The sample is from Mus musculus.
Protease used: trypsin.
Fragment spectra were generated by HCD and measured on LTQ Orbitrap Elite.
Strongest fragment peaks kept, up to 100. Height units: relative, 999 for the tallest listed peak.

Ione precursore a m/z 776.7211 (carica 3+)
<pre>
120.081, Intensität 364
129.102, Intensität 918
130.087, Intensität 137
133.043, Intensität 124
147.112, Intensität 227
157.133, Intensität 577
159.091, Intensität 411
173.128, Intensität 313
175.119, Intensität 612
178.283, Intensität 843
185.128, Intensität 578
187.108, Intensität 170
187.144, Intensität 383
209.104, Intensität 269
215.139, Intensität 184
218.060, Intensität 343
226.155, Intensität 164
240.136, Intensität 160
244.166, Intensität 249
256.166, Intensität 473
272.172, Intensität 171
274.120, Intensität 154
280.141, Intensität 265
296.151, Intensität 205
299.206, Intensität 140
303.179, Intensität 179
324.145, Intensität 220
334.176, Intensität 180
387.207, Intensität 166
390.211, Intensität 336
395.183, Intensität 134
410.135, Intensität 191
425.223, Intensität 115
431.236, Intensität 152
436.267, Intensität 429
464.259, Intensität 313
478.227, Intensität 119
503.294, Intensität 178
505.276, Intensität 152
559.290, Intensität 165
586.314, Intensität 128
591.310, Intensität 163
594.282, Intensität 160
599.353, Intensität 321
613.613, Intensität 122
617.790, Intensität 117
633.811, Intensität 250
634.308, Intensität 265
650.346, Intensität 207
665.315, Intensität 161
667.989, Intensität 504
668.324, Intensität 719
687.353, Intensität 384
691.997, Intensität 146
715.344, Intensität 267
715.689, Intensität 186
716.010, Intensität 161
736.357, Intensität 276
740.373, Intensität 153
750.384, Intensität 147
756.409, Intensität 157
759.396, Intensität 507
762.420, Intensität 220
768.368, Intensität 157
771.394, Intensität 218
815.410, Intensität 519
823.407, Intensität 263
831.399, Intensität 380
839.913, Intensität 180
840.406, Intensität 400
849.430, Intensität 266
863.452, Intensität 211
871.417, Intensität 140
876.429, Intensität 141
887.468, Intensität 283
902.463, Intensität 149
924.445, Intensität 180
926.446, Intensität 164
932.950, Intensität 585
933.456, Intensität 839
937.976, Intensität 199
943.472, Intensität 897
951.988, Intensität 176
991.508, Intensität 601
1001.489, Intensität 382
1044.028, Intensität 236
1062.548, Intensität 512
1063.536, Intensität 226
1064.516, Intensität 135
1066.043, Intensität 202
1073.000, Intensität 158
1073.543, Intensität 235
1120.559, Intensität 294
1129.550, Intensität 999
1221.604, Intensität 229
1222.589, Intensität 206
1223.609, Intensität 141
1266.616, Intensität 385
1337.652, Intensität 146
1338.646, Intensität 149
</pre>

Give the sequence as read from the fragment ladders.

Taking the precursor at m/z 776.7211 with its charge of 3+, we get a neutral mass of 2327.141 Da.

Beginning at water plus a proton (19.018), read the y ions from the C-terminus:
y1 175.119: +156.101 = R
y2 303.179: +128.060 = Q
y3 431.236: +128.057 = Q
y4 559.290: +128.054 = Q
y5 687.353: +128.063 = Q
y6 815.410: +128.057 = Q
y7 943.472: +128.062 = Q
y8 1129.550: +186.078 = W
y9 1266.616: +137.066 = H
y10 1337.652: +71.036 = A
What remains between the final y ion and the whole peptide (MH+)? 990.50 = a gap of unknown composition

Starting from a proton (1.007), the b series reads from the N-terminus:
b2 185.128: +184.121 = a mass that would fit A + L/I
b3 256.166: +71.038 = A
b5 464.259: +208.093 = a mass that would fit A + H
b6 650.346: +186.087 = W
b8 849.430: +199.084 = a mass that would fit A + Q
b10 991.508: +142.078 = possibly A + A
b11 1062.548: +71.040 = A

The steps fix {184.121}A{208.093}W{199.084}{142.078}AHWQQQQQQR, where a mass stands for residues that they leave open.

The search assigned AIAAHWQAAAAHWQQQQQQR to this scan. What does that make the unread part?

Gap 184.121 -> AI (184.121)
Gap 208.093 -> AH (208.096)
Gap 199.084 -> QA (199.096)
Gap 142.078 -> AA (142.074)
Its calculated mass is 2327.142 Da, and the precursor gives 2327.141.

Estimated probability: 99%
Fragment matches:
| m/z | ion |
|---|---|
| 175.119 | y1 |
| 303.179 | y2 |
| 431.236 | y3 |
| 559.290 | y4 |
| 687.353 | y5 |
| 815.410 | y6 |
| 943.472 | y7 |
| 1129.550 | y8 |
| 1266.616 | y9 |
| 633.811 | y9++ |
| 1337.652 | y10 |
| 740.373 | y12++ |
| 839.913 | y14++ |
| 932.950 | y15++ |
| 1001.489 | y16++ |
| 715.344 | y18+++ |
| 185.128 | b2 |
| 256.166 | b3 |
| 464.259 | b5 |
| 650.346 | b6 |
| 849.430 | b8 |
| 425.223 | b8++ |
| 991.508 | b10 |
| 1062.548 | b11 |
| 926.446 | y7-NH3 |
| 831.399 | y14-NH3++ |
| 924.445 | y15-NH3++ |
| 1120.559 | y19-NH3++ |
| 902.463 | b9-H2O |
| 591.310 | b12-H2O++ |
| 876.429 | b16-H2O++ |
| 157.133 | a2 |
| 436.267 | a5 |
| 209.104 | int(AH) |
| 280.141 | int(AAH) |
| 296.151 | int(HW-CO) |
| 324.145 | int(HW) |
| 395.183 | int(AHW) |
| 159.091 | immonium W |
| 634.308 | y9++ iso1 |
| 933.456 | y15++ iso1 |
| 1338.646 | y10 iso1 |